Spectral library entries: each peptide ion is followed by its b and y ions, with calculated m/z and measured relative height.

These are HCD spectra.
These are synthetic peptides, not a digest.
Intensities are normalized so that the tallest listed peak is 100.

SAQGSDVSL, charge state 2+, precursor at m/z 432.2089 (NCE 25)
132.102   77 "y1"; 159.076   15 "b2"; 219.134   100 "y2"
287.135   7 "b3"; 344.156   7 "b4"; 546.215   23 "b6"
645.284   22 "b7"; 732.316   12 "b8"

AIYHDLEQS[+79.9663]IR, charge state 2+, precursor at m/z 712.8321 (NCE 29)
175.119   69 "y1"; 185.128   57 "b2"; 288.203   100 "y2"
348.192   19 "b3"; 455.201   19 "y3"; 539.240   81 "y8^2+"
600.278   64 "b5"; 620.772   96 "y9^2+"; 825.387   34 "y6"
940.414   73 "y7"; 1077.472   33 "y8"; 1240.536   20 "y9"

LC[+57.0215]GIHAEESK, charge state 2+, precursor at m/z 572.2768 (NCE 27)
147.113   9 "y1"; 234.145   42 "y2"; 274.122   38 "b2"
331.143   27 "b3"; 350.667   4 "y6^2+"; 363.187   8 "y3"
435.719   18 "y8^2+"; 444.228   9 "b4"; 492.230   9 "y4"
515.735   100 "y9^2+"; 563.267   49 "y5"; 581.286   13 "b5"
652.324   7 "b6"; 700.326   58 "y6"; 781.366   12 "b7"
813.410   7 "y7"; 870.432   93 "y8"; 910.409   37 "b8"
997.441   8 "b9"; 1030.462   16 "y9"

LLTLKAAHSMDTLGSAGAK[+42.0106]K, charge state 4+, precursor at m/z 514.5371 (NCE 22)
147.113   6 "y1"; 223.142   2 "y4^2+"; 227.175   8 "b2"
258.661   12 "y5^2+"; 302.177   10 "y6^2+"; 317.218   6 "y2"
328.223   2 "b3"; 330.687   16 "y7^2+"; 388.255   9 "y3"
428.232   4 "b12^3+"; 445.277   100 "y4"; 465.927   2 "b13^3+"
484.934   6 "b14^3+"; 495.267   2 "y10^2+"; 513.945   47 "b15^3+"
516.314   31 "y5"; 591.321   9 "b11^2+"; 603.346   11 "y6"
610.324   2 "y18^3+"; 641.845   72 "b12^2+"; 660.367   30 "y7"
698.387   26 "b13^2+"; 726.898   35 "b14^2+"; 770.414   30 "b15^2+"